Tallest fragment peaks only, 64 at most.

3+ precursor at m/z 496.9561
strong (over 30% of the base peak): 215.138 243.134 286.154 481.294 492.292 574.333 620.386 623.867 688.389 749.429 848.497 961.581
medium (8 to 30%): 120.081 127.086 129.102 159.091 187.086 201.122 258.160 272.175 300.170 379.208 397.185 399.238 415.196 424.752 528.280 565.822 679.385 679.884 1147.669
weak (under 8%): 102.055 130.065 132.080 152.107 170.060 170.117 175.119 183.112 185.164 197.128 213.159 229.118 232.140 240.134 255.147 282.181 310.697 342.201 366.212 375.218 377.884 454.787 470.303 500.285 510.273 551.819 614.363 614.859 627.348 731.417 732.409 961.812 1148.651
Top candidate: LEVWLVEKIFGR, 0.99
Formula: C72H113N17O17
Precursor mass error: -2.4 ppm
Intensity explained: 91%
Order taken from the database: none
Marked peaks:
- 102.055: E immonium
- 120.081: F immonium
- 159.091: W immonium
- 175.119: y1
- 185.164: internal-LV-28
- 201.122: internal-EV-28
- 213.159: internal-LV
- 215.138: a2
- 229.118: internal-EV
- 232.140: y2
- 243.134: b2
- 258.160: internal-VW-28
- 272.175: internal-WL-28
- 286.154: internal-VW
- 300.170: internal-WL
- 310.697: y5^2
- 342.201: b3
- 366.212: y6-18^2
- 375.218: y6^2
- 379.208: y3
- 397.185: internal-EVW-18
- 399.238: internal-VWL
- 415.196: internal-EVW
- 424.752: y7^2
- 481.294: y8^2
- 492.292: y4
- 500.285: a4
- 510.273: b4-18
- 528.280: b4
- 565.822: y9-17^2
- 574.333: y9^2
- 614.859: y10-18^2
- 620.386: y5
- 623.867: y10^2
- 679.385: y11-18^2
- 679.884: y11-18^2 M+1
- 688.389: y11^2
- 731.417: y6-18
- 732.409: y6-17
- 749.429: y6
- 848.497: y7
- 961.581: y8
- 1147.669: y9

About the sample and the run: Sample details: run type: standard. Ion dissociation was performed by HCD. Material: synthetic peptides.